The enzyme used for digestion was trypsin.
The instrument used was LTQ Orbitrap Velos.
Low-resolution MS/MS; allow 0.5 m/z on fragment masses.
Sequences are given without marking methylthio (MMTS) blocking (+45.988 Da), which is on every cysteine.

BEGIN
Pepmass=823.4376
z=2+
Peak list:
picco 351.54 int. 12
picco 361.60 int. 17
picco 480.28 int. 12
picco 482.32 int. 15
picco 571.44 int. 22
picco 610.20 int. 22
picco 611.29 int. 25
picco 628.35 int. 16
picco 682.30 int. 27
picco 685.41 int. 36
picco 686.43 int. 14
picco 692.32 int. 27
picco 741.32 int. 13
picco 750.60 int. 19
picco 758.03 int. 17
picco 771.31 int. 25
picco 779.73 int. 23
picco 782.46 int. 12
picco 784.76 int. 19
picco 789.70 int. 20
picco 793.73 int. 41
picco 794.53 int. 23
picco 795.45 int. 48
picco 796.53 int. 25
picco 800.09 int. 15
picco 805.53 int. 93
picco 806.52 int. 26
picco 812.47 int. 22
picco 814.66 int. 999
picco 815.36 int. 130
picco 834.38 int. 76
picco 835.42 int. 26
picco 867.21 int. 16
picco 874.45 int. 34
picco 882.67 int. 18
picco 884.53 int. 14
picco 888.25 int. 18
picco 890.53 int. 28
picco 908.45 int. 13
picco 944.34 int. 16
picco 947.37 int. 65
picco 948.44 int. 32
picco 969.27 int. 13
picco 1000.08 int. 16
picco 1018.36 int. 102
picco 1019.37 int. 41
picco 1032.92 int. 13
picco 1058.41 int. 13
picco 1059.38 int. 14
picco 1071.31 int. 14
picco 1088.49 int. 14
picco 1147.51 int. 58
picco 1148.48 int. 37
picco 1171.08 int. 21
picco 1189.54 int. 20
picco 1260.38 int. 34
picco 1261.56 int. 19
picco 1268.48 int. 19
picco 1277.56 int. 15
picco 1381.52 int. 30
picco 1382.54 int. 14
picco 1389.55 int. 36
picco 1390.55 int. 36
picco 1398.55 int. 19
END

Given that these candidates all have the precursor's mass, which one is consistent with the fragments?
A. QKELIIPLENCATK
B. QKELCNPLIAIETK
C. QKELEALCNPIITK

C, that is, QKELEALCNPIITK.

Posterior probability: 0.99
Fragment assignments: 571.44 [y(5)], 685.41 [y(6)], 834.38 [y(7)], 947.37 [y(8)], 1018.36 [y(9)], 1147.51 [y(10)], 1260.38 [y(11)], 1389.55 [y(12)], 812.47 [b(7)], 610.20 [b(5)-H2O], 611.29 [b(5)-NH3], 682.30 [b(6)-NH3], 795.45 [b(7)-NH3], 1381.52 [b(12)-NH3], 814.66 [precursor-H2O++], 815.36 [precursor-NH3++], 686.43 [y(6) M+1], 796.53 [b(7)-NH3 M+1], 835.42 [y(7) M+1], 948.44 [y(8) M+1], 1019.37 [y(9) M+1], 1148.48 [y(10) M+1], 1261.56 [y(11) M+1], 1382.54 [b(12)-NH3 M+1], 1390.55 [y(12) M+1]